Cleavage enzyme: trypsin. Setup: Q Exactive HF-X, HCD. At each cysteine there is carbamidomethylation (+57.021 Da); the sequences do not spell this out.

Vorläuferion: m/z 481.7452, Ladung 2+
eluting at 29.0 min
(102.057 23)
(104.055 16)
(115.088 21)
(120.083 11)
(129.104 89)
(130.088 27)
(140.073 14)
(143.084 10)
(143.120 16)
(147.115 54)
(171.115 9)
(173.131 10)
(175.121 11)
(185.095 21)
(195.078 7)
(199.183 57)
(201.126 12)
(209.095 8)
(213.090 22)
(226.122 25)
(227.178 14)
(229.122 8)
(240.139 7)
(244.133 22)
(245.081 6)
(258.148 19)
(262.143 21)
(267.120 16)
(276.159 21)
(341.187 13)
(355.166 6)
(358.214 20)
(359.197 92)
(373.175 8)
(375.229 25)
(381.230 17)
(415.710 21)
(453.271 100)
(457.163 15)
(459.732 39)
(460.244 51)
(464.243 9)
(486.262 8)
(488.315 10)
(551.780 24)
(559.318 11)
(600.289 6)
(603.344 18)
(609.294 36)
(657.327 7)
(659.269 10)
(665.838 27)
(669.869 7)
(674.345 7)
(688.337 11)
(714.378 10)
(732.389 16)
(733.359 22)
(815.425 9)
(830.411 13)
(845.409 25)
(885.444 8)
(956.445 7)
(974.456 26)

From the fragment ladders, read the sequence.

Taking the precursor at m/z 481.7452 with its charge of 2+, we get a neutral mass of 961.476 Da.

From the C-terminus, the y series, with water plus one proton (19.018) as its origin:
y1 147.115: +128.097 = K
y2 276.159: +129.044 = E
y3 375.229: +99.070 = V
y4 488.315: +113.086 = L/I
y5 603.344: +115.029 = D
y6 732.389: +129.045 = E
Delta mass, final y ion to intact peptide (MH+): 230.09 = a gap consistent with E + T, or M + V

Partial sequence: [gap 230.09]EDLVEK. Each L may be isoleucine.

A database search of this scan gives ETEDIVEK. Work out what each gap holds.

ET weighs 230.090, for the gap of 230.09.
Peptide mass: 961.460 Da (calculated).

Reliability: 99%
Marked peaks:
102.06 → a1+
129.10 → y1-H2O+
130.09 → y1-NH3+
147.12 → y1+
213.09 → b2-H2O+
258.15 → y2-H2O+
276.16 → y2+
375.23 → y3+
457.16 → b4-H2O+
488.32 → y4+
603.34 → y5+
714.38 → y6-H2O+
732.39 → y6+
815.43 → y7-H2O+
Probably mixed in: ILDKEGNDVTPDK/3 at m/z 481.92, with b2+ 227.18, y2+ 262.14, y3+ 359.20, y4+ 460.24, y5+ 559.32, y6+ 674.35, y8+ 845.41, b8+ 885.44, y9+ 974.46